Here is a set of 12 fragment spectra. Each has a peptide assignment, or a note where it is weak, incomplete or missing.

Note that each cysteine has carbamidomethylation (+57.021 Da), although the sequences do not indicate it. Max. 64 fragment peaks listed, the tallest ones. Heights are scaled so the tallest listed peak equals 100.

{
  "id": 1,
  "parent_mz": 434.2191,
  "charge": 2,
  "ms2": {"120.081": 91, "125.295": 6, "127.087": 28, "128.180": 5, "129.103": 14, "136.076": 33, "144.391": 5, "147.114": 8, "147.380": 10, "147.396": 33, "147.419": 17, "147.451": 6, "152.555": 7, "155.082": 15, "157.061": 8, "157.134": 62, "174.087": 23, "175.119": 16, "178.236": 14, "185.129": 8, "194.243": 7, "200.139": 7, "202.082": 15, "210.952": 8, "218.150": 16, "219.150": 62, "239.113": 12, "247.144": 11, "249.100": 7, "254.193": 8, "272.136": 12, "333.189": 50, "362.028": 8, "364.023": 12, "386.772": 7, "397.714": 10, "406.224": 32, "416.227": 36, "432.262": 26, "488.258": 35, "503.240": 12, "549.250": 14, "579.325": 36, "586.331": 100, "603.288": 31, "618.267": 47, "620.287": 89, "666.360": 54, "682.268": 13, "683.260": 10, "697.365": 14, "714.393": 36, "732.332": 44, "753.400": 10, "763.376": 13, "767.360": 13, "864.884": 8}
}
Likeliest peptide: NSSFVASR
ID confidence: probable
Mods: none
Matched intensity: 24%
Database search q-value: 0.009
Measured neutral mass: 866.424 Da
Explained peaks: [(175.119, "y1"), (333.189, "y3"), (432.262, "y4"), (579.325, "y5"), (666.360, "y6"), (753.400, "y7"), (202.082, "b2"), (174.087, "a2"), (120.081, "F immonium")]

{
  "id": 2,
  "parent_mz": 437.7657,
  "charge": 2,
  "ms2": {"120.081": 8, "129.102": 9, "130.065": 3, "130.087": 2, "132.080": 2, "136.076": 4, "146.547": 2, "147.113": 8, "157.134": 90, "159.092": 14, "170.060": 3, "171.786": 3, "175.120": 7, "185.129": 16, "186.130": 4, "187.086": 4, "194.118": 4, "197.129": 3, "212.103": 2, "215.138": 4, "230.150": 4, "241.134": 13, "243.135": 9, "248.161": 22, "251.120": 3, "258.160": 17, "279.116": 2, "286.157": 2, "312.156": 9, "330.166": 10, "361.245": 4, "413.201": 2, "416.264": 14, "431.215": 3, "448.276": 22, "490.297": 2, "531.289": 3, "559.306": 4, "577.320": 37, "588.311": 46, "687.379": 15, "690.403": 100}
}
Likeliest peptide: AIIESLTK
ID confidence: secure
Mods: none
Matched intensity: 67%
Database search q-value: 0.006
Measured neutral mass: 873.517 Da
Explained peaks: [(147.113, "y1"), (248.161, "y2"), (361.245, "y3"), (448.276, "y4"), (577.320, "y5"), (690.403, "y6"), (185.129, "b2"), (129.102, "y1-H2O"), (130.087, "y1-NH3"), (230.150, "y2-H2O"), (559.306, "y5-H2O"), (157.134, "a2"), (197.129, "internal-LT-H2O"), (215.138, "internal-LT"), (243.135, "internal-IE"), (312.156, "internal-IES-H2O"), (330.166, "internal-IES"), (431.215, "internal-ESLT")]

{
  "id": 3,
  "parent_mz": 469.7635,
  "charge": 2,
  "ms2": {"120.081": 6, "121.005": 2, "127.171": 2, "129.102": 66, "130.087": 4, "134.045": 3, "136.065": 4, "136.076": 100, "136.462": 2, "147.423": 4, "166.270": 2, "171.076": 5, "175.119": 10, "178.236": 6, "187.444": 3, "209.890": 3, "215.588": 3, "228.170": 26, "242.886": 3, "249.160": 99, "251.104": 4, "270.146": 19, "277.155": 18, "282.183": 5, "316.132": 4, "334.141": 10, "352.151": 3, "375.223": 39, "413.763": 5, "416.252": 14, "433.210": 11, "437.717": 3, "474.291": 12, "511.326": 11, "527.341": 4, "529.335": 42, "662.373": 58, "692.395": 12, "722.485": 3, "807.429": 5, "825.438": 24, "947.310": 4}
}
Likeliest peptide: IYSTVKID
ID confidence: probable
Mods: none
Matched intensity: 65%
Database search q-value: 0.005
Measured neutral mass: 937.512 Da
Explained peaks: [(134.045, "y1"), (375.223, "y3"), (474.291, "y4"), (662.373, "y6"), (825.438, "y7"), (277.155, "b2"), (692.395, "b6"), (807.429, "y7-H2O"), (249.160, "a2"), (228.170, "internal-VK"), (251.104, "internal-YS"), (334.141, "internal-YST-H2O"), (352.151, "internal-YST"), (416.252, "internal-STVK"), (136.076, "Y immonium")]

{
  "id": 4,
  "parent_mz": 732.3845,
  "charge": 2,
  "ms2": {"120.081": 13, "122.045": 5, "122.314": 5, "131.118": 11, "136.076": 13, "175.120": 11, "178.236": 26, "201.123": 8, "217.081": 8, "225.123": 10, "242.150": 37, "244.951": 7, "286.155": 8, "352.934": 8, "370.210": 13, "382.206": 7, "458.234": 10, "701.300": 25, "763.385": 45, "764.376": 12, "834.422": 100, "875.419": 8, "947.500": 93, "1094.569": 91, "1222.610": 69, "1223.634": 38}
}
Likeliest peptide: LQQFIASMEQLR
ID confidence: probable
Mods: none
Matched intensity: 71%
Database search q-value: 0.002
Measured neutral mass: 1462.754 Da
Explained peaks: [(175.120, "y1"), (763.385, "y6"), (834.422, "y7"), (947.500, "y8"), (1094.569, "y9"), (1222.610, "y10"), (242.150, "b2"), (370.210, "b3"), (225.123, "b2-NH3"), (120.081, "F immonium")]

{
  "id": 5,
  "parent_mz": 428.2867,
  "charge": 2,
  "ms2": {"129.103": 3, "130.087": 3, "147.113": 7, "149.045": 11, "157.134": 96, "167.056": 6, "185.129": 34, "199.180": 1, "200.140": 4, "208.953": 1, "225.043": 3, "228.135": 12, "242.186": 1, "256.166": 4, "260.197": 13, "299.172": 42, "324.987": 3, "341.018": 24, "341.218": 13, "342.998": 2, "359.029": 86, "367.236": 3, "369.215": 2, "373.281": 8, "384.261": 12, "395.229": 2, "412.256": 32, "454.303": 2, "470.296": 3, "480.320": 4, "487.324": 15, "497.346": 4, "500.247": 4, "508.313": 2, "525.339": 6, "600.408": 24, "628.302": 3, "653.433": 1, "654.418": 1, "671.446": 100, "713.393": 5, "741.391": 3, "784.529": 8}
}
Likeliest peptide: ALALNLLK
ID confidence: secure
Mods: none
Matched intensity: 69%
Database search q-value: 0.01
Measured neutral mass: 854.559 Da
Explained peaks: [(147.113, "y1"), (260.197, "y2"), (373.281, "y3"), (487.324, "y4"), (600.408, "y5"), (671.446, "y6"), (784.529, "y7"), (185.129, "b2"), (256.166, "b3"), (129.103, "y1-H2O"), (130.087, "y1-NH3"), (242.186, "y2-H2O"), (470.296, "y4-NH3"), (654.418, "y6-NH3"), (157.134, "a2"), (200.140, "internal-LN-CO"), (228.135, "internal-LN"), (299.172, "internal-ALN"), (341.218, "internal-LNL"), (412.256, "internal-LALN"), (454.303, "internal-LNLL")]

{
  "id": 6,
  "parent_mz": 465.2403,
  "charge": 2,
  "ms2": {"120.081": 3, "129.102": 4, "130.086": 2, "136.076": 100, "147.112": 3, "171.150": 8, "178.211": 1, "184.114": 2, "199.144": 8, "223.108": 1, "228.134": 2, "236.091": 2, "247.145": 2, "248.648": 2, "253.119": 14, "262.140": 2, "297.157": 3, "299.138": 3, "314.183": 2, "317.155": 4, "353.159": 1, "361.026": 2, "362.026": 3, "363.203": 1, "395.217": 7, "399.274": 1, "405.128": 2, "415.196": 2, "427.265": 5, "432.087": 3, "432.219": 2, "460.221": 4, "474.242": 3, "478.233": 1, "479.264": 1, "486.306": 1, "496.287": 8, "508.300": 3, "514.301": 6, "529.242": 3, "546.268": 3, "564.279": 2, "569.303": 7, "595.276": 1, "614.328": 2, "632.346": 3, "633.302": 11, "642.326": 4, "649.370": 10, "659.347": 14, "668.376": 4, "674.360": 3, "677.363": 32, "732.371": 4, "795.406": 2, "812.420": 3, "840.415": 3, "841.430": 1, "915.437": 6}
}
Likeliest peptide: KANLSYYA
ID confidence: probable
Mods: none
Matched intensity: 59%
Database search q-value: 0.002
Measured neutral mass: 928.466 Da
Explained peaks: [(253.119, "y2"), (314.183, "b3"), (427.265, "b4"), (514.301, "b5"), (677.363, "b6"), (297.157, "b3-NH3"), (496.287, "b5-H2O"), (248.648, "b5-H2O²⁺"), (659.347, "b6-H2O"), (399.274, "a4"), (486.306, "a5"), (649.370, "a6"), (228.134, "internal-NL"), (478.233, "internal-NLSY"), (136.076, "Y immonium")]

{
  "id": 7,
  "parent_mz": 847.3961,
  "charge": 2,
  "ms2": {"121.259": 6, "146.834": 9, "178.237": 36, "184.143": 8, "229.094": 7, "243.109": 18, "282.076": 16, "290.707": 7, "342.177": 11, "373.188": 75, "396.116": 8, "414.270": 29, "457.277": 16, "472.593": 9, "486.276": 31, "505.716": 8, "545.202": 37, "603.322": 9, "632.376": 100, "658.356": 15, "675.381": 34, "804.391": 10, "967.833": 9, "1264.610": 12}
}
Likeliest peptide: unknown
Measured neutral mass: 1692.778 Da

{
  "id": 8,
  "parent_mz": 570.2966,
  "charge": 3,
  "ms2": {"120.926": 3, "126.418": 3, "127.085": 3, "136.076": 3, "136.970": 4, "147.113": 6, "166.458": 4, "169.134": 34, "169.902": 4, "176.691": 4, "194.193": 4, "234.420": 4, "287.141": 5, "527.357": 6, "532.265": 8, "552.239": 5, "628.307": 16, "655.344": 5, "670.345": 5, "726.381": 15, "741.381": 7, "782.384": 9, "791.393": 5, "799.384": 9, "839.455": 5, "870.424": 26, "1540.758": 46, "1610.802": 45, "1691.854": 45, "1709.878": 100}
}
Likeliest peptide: unassigned
Measured neutral mass: 1707.868 Da

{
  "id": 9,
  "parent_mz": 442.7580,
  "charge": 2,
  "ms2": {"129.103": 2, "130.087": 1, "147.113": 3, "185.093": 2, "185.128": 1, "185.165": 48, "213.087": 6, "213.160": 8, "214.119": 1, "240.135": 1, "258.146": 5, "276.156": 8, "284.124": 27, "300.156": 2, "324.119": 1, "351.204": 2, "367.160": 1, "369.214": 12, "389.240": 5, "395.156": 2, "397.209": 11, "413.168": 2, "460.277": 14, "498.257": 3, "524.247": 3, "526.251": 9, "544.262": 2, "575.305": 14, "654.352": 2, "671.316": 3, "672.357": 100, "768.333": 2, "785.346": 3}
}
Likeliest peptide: VIPDAIEK
ID confidence: secure
Mods: none
Matched intensity: 87%
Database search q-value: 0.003
Measured neutral mass: 883.501 Da
Explained peaks: [(147.113, "y1"), (276.156, "y2"), (389.240, "y3"), (460.277, "y4"), (575.305, "y5"), (672.357, "y6"), (213.160, "b2"), (129.103, "y1-H2O"), (130.087, "y1-NH3"), (258.146, "y2-H2O"), (654.352, "y6-H2O"), (185.165, "a2"), (185.093, "internal-PD-CO"), (185.128, "internal-AI"), (213.087, "internal-PD"), (284.124, "internal-PDA"), (300.156, "internal-DAI"), (397.209, "internal-IPDA"), (526.251, "internal-PDAIE")]

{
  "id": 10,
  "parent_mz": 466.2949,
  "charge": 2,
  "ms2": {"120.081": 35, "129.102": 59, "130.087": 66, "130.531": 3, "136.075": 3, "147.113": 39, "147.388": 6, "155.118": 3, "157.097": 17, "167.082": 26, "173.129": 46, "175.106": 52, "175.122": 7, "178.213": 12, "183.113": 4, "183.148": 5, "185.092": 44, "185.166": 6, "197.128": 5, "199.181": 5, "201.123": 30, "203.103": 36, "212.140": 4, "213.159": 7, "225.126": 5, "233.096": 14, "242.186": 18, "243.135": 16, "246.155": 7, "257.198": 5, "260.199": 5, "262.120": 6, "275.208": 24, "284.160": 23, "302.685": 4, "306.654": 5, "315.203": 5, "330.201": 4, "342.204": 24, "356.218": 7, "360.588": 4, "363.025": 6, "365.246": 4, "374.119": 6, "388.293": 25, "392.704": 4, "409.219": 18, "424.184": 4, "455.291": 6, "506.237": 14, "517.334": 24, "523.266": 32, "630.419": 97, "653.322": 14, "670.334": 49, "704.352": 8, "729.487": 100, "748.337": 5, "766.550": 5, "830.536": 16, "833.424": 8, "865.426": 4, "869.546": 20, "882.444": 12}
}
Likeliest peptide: no reliable match
Measured neutral mass: 930.575 Da

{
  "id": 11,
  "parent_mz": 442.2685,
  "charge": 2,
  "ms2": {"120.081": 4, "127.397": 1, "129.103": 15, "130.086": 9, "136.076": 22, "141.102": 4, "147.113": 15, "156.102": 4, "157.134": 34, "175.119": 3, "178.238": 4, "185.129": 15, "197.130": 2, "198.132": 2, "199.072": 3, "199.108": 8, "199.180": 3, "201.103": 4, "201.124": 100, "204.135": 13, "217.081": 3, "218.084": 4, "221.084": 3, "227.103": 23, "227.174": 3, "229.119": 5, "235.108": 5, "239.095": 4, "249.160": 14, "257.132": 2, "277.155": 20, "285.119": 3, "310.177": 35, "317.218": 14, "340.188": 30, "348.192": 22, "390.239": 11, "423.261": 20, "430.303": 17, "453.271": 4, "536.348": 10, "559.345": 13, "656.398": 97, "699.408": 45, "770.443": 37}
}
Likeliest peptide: LAYLLYK
ID confidence: probable
Mods: none
Matched intensity: 41%
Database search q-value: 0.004
Measured neutral mass: 882.522 Da
Explained peaks: [(147.113, "y1"), (310.177, "y2"), (423.261, "y3"), (536.348, "y4"), (699.408, "y5"), (770.443, "y6"), (185.129, "b2"), (348.192, "b3"), (129.103, "y1-H2O"), (130.086, "y1-NH3"), (157.134, "a2"), (390.239, "internal-YLL"), (136.076, "Y immonium")]

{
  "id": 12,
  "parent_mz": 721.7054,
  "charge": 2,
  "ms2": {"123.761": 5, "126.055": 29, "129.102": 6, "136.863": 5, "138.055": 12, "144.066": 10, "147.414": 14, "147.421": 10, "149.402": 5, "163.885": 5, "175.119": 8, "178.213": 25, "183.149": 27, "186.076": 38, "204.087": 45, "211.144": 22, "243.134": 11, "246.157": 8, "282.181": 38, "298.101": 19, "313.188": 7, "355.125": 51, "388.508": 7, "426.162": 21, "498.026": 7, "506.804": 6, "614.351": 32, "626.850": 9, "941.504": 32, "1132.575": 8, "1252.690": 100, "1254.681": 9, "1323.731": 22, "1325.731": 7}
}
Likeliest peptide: no peptide assigned
Measured neutral mass: 1441.396 Da

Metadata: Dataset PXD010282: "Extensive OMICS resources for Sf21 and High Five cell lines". Organisms in this study: Spodoptera frugiperda and Trichoplusia ni. The digestion used trypsin. These are deconvoluted peaks, so an ion of higher charge, the precursor included, can appear at its 1+ m/z.